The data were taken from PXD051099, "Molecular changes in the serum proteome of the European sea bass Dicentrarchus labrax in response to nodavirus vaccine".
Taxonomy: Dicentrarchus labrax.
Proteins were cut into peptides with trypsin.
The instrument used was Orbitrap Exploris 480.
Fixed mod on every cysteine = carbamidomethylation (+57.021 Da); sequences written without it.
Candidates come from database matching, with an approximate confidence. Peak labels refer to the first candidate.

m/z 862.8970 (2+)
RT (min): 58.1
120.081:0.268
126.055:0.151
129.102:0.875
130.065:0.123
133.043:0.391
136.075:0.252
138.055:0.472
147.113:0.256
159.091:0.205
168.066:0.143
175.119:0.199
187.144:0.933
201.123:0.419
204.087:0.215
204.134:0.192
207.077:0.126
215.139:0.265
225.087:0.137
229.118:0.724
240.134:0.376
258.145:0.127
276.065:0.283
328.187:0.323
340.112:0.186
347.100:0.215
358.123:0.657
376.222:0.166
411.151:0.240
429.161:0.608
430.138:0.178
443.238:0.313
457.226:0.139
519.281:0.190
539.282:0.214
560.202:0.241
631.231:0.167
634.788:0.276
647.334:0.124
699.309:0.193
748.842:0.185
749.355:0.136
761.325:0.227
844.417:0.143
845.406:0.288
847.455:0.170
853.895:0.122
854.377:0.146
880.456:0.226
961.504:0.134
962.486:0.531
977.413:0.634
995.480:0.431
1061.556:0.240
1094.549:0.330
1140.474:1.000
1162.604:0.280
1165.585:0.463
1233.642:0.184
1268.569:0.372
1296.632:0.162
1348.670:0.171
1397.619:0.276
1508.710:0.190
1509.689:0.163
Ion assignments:
- 147.113: y1 +K
- 204.134: y2 +G
- 376.222: y4 +TA
- 539.282: y5 +Y
- 880.456: y9
- 995.480: y10 +D
- 1094.549: y11 +V
- 1165.585: y12 +A
- 1296.632: y13 +M
- 358.123: b3 +(ac)-EAD
- 429.161: b4 +A
- 560.202: b5 +M
- 129.102: y1-H2O
- 258.145: y3-NH3
- 225.087: b2-H2O
- 340.112: b3-H2O
- 411.151: b4-H2O
- 853.895: precursor-H2O²⁺
- 854.377: precursor-NH3²⁺
- 136.075: imm(Y)
Best match: (ac)-EADAMAVDGGQVYTAGK (confidence 0.85)
Modified residues: acetylation on the N-terminus
Calculated monoisotopic mass: 1723.7723 Da
Error: +4.1 ppm
Backbone bonds with an ion: 10 of 16
Precursor neutral mass: 1723.779 Da